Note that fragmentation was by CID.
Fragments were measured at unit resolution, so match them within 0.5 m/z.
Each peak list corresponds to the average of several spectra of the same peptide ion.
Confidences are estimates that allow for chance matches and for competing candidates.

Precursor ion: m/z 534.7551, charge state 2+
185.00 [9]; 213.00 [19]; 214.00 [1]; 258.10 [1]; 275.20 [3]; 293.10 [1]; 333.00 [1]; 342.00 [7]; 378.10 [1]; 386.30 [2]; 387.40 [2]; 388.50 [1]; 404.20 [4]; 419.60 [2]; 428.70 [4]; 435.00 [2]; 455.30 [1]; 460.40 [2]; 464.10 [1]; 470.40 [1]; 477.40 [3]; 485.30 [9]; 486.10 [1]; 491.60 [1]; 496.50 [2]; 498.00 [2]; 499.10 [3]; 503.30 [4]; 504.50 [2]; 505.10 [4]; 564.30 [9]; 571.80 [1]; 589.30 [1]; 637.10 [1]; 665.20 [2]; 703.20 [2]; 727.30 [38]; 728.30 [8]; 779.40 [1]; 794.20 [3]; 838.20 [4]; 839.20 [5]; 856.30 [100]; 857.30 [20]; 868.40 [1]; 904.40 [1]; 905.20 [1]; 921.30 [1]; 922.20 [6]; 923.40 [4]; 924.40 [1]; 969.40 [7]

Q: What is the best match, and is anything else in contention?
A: VLEYC(cam)EQK
Confidence: secure, 99%

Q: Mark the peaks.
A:
- a2, 185.00
- b2, 213.00
- y2, 275.20
- b3, 342.00
- y3, 404.20
- y6^2+, 428.70
- y7^2+, 485.30
- b4, 505.10
- y4, 564.30
- b5, 665.20
- y5, 727.30
- y5 isotope, 728.30
- b6, 794.20
- y6-H2O, 838.20
- y6-NH3, 839.20
- y6, 856.30
- y6 isotope, 857.30
- b7, 922.20
- y7, 969.40

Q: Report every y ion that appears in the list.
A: y2, y3, y4, y5, y6 and y7.

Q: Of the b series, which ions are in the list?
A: b2, b3, b4, b5, b6 and b7.

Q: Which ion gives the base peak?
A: m/z 856.30: y6, the last 6 residues (EYCEQK), charge 1+.